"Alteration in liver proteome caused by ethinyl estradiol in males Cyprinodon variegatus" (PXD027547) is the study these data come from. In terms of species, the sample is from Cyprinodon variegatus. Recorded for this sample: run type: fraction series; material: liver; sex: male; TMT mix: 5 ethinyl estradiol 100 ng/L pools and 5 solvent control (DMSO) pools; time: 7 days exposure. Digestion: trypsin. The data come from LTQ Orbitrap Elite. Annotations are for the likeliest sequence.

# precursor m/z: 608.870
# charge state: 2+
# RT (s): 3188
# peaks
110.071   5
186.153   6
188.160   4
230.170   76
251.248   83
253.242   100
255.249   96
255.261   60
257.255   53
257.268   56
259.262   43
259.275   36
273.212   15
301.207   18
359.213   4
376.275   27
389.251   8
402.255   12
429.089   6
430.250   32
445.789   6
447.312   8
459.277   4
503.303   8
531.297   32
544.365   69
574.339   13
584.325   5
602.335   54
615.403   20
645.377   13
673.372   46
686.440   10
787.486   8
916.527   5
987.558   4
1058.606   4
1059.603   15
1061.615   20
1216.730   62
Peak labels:
y1	376.28
y2	447.31
y3	544.37
y4	615.40
y5	686.44
y6	787.49
y7	916.53
b1	301.21
b2	430.25
b3	531.30
b4	602.34
b5	673.37
b4-H2O	584.33
a1	273.21
a2	402.26
a3	503.30
a4	574.34
a5	645.38
prec	1216.73
cleaved tag	230.17
Match: (tmt)-AETAAPAK(tmt), 0.99
Modified residues: a TMT 6/10/11-plex tag on the N-terminus and a TMT 6/10/11-plex tag on K8 | Elemental formula: C48[13C]8H95N11[15N]2O16 | Calculated monoisotopic mass: 1215.7229 Da | Share of listed intensity explained: 46% | Backbone bonds with an ion: 7 of 7 | Protein: H1.0 linker histone (A0A3Q2C803) | Position in protein: 2-9 | Taxon: Cyprinodon variegatus | Observed mass: 1215.725 Da